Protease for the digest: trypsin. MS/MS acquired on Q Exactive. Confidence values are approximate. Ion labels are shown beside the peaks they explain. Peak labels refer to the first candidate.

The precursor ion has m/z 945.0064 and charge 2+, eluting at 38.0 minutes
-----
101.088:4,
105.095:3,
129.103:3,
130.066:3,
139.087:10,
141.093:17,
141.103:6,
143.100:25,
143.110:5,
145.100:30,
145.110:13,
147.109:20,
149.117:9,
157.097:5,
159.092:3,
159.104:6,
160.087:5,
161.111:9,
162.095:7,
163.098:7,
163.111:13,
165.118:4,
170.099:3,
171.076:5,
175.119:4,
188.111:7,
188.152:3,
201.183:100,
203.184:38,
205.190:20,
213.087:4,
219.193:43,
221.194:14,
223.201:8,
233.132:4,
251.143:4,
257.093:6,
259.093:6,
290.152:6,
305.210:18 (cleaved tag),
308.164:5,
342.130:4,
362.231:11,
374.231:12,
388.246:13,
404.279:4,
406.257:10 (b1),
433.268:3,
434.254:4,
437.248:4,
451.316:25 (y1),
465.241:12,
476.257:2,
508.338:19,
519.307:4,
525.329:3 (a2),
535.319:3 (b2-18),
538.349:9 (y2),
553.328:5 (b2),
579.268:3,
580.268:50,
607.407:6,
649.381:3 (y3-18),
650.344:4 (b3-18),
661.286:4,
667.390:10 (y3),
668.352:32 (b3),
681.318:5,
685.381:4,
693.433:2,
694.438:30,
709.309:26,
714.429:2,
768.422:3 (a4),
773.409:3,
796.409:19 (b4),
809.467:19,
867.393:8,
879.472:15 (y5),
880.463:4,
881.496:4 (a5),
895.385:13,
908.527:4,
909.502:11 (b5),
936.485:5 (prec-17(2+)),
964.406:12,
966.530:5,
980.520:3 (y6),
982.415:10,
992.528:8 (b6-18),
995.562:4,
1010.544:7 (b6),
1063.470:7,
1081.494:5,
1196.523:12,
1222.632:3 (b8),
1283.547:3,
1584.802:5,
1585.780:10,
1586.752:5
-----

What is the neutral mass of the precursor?
Evaluating 2 × (m/z − 1.00728) gives 1887.998 Da.

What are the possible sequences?
1. (itraq8)-TFDQLTPDESK(itraq8) | 0.99

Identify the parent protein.
Reticulocalbin-1 (RCN1, Q15293), residues 71 to 81.